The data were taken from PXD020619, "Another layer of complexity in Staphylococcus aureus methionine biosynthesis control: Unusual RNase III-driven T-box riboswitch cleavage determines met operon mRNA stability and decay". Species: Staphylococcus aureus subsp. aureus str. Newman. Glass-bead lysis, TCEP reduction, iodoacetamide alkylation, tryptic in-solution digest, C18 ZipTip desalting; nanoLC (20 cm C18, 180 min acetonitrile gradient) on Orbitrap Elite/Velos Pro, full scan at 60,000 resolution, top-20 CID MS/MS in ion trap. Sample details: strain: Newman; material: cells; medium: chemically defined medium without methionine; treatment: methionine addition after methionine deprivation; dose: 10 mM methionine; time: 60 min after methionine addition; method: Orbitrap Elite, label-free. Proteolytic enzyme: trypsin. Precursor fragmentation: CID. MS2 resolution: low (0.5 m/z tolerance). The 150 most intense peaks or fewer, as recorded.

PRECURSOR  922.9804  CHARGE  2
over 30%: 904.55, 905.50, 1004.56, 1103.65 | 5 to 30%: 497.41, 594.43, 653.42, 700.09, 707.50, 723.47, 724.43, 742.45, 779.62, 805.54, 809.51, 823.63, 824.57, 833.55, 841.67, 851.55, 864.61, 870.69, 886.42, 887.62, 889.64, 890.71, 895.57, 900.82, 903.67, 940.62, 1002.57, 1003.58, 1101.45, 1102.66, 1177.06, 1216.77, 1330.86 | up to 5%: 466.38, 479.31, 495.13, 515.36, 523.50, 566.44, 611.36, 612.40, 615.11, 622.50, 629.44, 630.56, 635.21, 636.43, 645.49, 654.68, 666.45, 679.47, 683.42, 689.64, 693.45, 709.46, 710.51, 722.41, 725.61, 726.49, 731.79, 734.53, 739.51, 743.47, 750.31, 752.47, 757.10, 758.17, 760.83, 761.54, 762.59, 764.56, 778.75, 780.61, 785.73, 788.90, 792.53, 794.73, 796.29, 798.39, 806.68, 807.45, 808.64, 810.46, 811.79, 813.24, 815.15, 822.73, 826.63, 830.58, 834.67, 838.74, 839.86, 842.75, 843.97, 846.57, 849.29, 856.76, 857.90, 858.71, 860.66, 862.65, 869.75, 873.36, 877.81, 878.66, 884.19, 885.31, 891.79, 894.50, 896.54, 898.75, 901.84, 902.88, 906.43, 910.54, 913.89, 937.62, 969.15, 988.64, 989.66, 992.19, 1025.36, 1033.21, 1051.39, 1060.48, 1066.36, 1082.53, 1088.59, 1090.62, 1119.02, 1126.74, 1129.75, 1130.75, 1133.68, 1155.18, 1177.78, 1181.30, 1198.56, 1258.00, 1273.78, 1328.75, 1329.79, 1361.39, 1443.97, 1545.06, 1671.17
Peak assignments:
| m/z | ion |
|---|---|
| 466.38 | y4 |
| 792.53 | y6 |
| 905.50 | y7 |
| 1004.56 | y8 |
| 1103.65 | y9 |
| 1330.86 | y11 |
| 515.36 | b6 |
| 742.45 | b8 |
| 841.67 | b9 |
| 940.62 | b10 |
| 497.41 | b6-H2O |
| 724.43 | b8-H2O |
| 823.63 | b9-H2O |
| 725.61 | b8-H2O isotope |
| 743.47 | b8 isotope |
| 842.75 | b9 isotope |
| 906.43 | y7 isotope |
Peptide candidates:
1. ASAATINIVVP(+15.99)YYGYAR	likely, 65%
2. none of these	unlikely, 35%